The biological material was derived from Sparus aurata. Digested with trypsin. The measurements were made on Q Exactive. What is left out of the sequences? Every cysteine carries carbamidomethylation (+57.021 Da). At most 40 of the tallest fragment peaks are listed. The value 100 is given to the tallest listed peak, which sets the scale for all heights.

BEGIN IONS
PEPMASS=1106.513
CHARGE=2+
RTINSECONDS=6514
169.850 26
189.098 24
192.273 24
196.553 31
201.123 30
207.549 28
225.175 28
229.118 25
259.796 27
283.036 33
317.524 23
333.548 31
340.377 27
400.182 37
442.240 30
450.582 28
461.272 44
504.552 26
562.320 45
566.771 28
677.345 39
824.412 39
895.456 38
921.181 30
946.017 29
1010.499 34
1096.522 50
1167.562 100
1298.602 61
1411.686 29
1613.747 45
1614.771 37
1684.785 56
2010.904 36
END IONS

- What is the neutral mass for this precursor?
  Neutral mass = 2 × (m/z − 1.00728) = 2211.011 Da.

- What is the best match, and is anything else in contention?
  DLNGQADSLMASNAFDTSQVK
Confidence: almost certain
Runners-up: none in contention

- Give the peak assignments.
  461.27 is y4+ | 562.32 is y5+ | 677.35 is y6+ | 824.41 is y7+ | 895.46 is y8+ | 1096.52 is y10+ | 1167.56 is y11+ | 1298.60 is y12+ | 1411.69 is y13+ | 1613.75 is y15+ | 1684.79 is y16+ | 229.12 is b2+ | 400.18 is b4+ | 201.12 is a2+

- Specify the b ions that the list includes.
  b2 and b4.